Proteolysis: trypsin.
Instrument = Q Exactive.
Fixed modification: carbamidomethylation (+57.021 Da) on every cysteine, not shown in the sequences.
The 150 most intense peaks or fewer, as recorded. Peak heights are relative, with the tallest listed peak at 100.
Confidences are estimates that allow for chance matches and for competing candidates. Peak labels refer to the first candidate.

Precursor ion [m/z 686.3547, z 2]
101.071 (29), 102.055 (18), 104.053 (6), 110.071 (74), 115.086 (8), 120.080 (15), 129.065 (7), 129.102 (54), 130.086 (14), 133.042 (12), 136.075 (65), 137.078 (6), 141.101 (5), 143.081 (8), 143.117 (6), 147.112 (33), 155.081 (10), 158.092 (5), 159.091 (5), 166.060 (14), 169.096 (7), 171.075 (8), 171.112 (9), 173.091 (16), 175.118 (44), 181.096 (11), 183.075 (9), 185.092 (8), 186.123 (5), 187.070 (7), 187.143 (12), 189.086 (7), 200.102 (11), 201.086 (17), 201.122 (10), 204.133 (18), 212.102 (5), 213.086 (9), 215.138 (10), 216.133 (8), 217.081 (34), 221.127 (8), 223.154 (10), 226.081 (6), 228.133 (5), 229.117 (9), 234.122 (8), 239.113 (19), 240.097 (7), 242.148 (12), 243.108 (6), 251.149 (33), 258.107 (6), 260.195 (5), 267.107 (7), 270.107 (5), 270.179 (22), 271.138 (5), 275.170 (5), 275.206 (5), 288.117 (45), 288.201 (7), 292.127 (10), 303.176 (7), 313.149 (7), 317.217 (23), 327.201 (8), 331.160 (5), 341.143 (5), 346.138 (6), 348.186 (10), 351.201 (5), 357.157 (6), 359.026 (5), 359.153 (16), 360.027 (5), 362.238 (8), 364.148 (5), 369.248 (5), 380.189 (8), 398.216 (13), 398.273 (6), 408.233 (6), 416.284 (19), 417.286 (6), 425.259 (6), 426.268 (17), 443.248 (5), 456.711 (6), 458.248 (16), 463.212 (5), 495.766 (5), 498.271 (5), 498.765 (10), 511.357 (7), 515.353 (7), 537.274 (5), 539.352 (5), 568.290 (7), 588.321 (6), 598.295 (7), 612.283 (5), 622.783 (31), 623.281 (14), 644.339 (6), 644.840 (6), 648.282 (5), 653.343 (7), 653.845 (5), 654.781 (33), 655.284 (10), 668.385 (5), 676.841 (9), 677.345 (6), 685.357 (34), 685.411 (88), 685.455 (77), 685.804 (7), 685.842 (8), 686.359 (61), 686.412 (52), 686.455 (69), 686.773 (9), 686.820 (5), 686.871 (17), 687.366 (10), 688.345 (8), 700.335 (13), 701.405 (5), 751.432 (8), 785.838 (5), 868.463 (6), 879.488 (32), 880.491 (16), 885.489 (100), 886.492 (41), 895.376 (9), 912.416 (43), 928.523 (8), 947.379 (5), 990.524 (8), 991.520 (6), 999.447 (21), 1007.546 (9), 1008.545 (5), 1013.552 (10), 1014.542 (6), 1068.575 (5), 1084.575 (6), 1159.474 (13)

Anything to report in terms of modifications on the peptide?
Nope.

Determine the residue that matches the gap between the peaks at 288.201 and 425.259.
A residue mass of 137.059, that of histidine (H), matches the observed gap of 137.058.

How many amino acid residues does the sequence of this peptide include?
It has 12 residues.

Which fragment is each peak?
175.118 is y1, 288.201 is y2, 425.259 is y3, 588.321 is y4, 701.405 is y5, 885.489 is y7, 443.248 is y7++, 1013.552 is y8, 1084.575 is y9, 217.081 is b2, 288.117 is b3, 359.153 is b4, 158.092 is y1-NH3, 408.233 is y3-NH3, 868.463 is y7-NH3, 498.271 is y8-H2O++, 498.765 is y8-NH3++, 270.107 is b3-H2O, 341.143 is b4-H2O, 189.086 is a2, 331.160 is a4, 258.107 is internal DAA, 271.138 is internal AAQ, 313.149 is internal QPS, 598.295 is internal PSLYH, 101.071 is Imm-Q, 110.071 is Imm-H, 136.075 is Imm-Y, 137.078 is Imm-Y isotope, 886.492 is y7 isotope

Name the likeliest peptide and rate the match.
TDAAQPSLYHIR
Confidence in the match: high, 99%